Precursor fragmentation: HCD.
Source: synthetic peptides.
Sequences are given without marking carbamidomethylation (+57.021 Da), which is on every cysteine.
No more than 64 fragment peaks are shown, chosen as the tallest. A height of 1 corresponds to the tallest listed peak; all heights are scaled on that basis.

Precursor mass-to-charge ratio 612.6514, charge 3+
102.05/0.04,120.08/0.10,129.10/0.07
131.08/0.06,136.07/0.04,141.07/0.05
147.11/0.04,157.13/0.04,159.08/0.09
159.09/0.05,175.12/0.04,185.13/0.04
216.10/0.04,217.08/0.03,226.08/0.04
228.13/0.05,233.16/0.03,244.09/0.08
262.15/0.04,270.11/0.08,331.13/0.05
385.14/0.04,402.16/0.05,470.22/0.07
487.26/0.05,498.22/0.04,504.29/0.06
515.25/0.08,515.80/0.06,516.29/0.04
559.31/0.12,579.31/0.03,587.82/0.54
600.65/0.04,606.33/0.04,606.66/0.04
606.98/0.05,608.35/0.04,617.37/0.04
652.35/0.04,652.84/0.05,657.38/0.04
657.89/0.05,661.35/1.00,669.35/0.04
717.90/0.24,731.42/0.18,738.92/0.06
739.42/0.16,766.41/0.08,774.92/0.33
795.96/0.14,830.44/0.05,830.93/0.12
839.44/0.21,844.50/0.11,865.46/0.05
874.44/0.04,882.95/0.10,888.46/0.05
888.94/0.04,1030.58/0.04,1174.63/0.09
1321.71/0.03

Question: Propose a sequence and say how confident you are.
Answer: ASENLFGSWLNLNKSR
Est. probability: 99%
Not ruled out: n/a

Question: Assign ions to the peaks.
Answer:
immonium E 102.05
immonium F 120.08
a2+ 131.08
b2-H2O+ 141.07
b2+ 159.08
immonium W 159.09
y1+ 175.12
int EN-CO 216.10
int SE 217.08
int EN-H2O 226.08
int NL 228.13
int EN 244.09
y2+ 262.15
b3-H2O+ 270.11
int SEN 331.13
b4-NH3+ 385.14
b4+ 402.16
b5-NH3+ 498.22
y4+ 504.29
b5+ 515.25
y8++ 515.80
y9++ 559.31
y10-NH3++ 579.31
y10++ 587.82
y5+ 617.37
y11-H2O++ 652.35
y11-NH3++ 652.84
y11++ 661.35
y12++ 717.90
y6+ 731.42
y13-NH3++ 766.41
y13++ 774.92
y14-H2O++ 830.44
y14-NH3++ 830.93
y14++ 839.44
y7+ 844.50
y15-NH3++ 874.44
y15++ 882.95
y8+ 1030.58
y10+ 1174.63
y11+ 1321.71